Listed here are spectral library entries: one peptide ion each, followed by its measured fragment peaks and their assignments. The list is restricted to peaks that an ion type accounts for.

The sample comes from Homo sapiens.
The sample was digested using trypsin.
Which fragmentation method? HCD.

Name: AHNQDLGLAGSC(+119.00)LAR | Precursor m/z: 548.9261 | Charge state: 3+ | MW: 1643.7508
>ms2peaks
pk 209.10 0.14 b2, pk 246.16 0.10 y2
pk 359.24 0.09 y3, pk 398.68 0.12 y7++
pk 566.23 0.22 b5, pk 581.25 0.16 y4
pk 668.29 0.20 y5, pk 718.32 0.09 b7-H2O
pk 719.32 0.19 b7-NH3, pk 725.31 1.00 y6
pk 736.34 0.81 b7, pk 796.34 0.79 y7
pk 849.43 0.15 b8, pk 966.45 0.16 y9
//
ID confidence: fairly high

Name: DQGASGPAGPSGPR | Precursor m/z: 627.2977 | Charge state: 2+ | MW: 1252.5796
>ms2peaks
pk 216.10 0.06 a2, pk 226.08 0.06 b2-H2O
pk 227.07 0.13 b2-NH3, pk 244.09 0.37 b2
pk 283.10 0.06 b3-H2O, pk 284.09 0.06 b3-NH3
pk 301.11 0.54 b3, pk 329.19 0.05 y3
pk 355.13 0.05 b4-NH3, pk 369.70 0.08 y8++
pk 372.15 0.07 b4, pk 441.17 0.06 b5-H2O
pk 513.28 0.16 y5, pk 570.30 0.28 y6
pk 641.34 0.07 y7, pk 738.39 0.53 y8
pk 795.41 0.65 y9, pk 864.44 0.05 y10-H2O
pk 882.44 1.00 y10, pk 953.48 0.18 y11
pk 1010.50 0.76 y12
//
ID confidence: high

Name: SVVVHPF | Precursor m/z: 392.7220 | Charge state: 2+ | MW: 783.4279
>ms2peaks
pk 263.14 0.59 y2, pk 336.20 1.00 internal VVH
pk 382.19 0.20 y3-H2O, pk 400.20 0.23 y3
pk 499.27 0.07 y4, pk 598.34 0.27 y5
//
ID confidence: high

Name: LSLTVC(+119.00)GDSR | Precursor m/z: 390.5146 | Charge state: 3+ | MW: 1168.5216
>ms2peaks
pk 201.12 0.41 b2, pk 262.15 1.00 y2
pk 296.20 0.16 b3-H2O, pk 434.20 0.35 y4
pk 656.22 0.86 y5, pk 755.28 0.28 y6
pk 856.33 0.42 y7
//
ID confidence: fairly high

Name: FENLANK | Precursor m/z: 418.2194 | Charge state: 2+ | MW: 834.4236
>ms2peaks
pk 243.14 0.13 y2-H2O, pk 244.13 0.39 y2-NH3
pk 249.12 1.00 a2, pk 261.16 0.79 y2
pk 277.12 0.40 b2, pk 299.17 0.16 internal NLA
pk 315.17 0.10 y3-NH3, pk 332.19 0.48 y3
pk 391.16 0.14 b3, pk 445.27 0.24 y4
pk 542.29 0.34 y5-NH3, pk 559.32 0.55 y5
pk 670.35 0.22 y6-H2O, pk 671.34 0.36 y6-NH3
pk 688.36 0.23 y6
//
ID confidence: high